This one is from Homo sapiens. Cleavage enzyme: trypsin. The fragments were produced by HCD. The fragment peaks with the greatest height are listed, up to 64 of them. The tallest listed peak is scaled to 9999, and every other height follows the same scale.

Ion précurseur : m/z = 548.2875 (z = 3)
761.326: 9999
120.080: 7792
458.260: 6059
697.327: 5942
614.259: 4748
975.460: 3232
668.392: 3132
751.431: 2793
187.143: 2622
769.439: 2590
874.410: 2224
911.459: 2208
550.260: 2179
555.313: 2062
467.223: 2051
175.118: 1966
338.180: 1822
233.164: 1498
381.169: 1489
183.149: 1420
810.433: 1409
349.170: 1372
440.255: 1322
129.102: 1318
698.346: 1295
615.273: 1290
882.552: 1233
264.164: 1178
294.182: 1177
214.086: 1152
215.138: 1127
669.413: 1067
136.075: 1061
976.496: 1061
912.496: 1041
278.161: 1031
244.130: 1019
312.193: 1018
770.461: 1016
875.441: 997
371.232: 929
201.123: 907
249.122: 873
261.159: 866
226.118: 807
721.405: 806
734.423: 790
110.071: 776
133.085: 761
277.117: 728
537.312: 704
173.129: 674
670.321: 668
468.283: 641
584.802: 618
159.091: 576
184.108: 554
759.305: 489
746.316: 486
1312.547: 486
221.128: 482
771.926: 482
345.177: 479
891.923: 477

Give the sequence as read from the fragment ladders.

The neutral mass is 1641.841 Da for the 3+ precursor at m/z 548.2875.

y series, C-terminal end first, starting from the mass of water plus a proton (19.018):
y1 175.118: +156.100 = R
y2 338.180: +163.062 = Y
y3 467.223: +129.043 = E
y4 614.259: +147.036 = M(+15.99)
y5 761.326: +147.067 = F
y6 874.410: +113.084 = L/I
y7 975.460: +101.050 = T
From the last y ion up to MH+: 667.39 = a stretch that the mass alone does not identify

Here is the b series, read from the N-terminus and starting from a proton (1.007):
b2 244.130: +243.123 = possibly D + K, or R + S
b4 458.260: +214.130 = possibly L/I + T
b5 555.313: +97.053 = P
b6 668.392: +113.079 = L/I
b7 769.439: +101.047 = T

Sequence with mass gaps: <243.123><214.130>PLTLFM[+15.9949]EYR. L is written for L/I.

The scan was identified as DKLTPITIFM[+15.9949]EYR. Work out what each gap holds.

DK accounts for the 243.123 gap (calc. 243.122).
LT accounts for the 214.130 gap (calc. 214.132).
Its calculated mass is 1641.844 Da, and the precursor gives 1641.841.

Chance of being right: 0.98
Annotated peaks: {"y1": 175.118, "y2": 338.180, "y3": 467.223, "y4": 614.259, "y5": 761.326, "y5 2+": 381.169, "y6": 874.410, "y7": 975.460, "b2": 244.130, "b4": 458.260, "b5": 555.313, "b5 2+": 278.161, "b6": 668.392, "b7": 769.439, "y4-CH4SO": 550.260, "y5-CH4SO": 697.327, "y5-CH4SO 2+": 349.170, "y7-CH4SO": 911.459, "b2-H2O": 226.118, "b4-H2O": 440.255, "b7-H2O": 751.431, "LT-CO internal": 187.143, "LT internal": 215.138, "IF-CO internal": 233.164, "IF internal": 261.159, "LTP-H2O internal": 294.182, "LTP internal": 312.193, "F immonium": 120.080, "Y immonium": 136.075}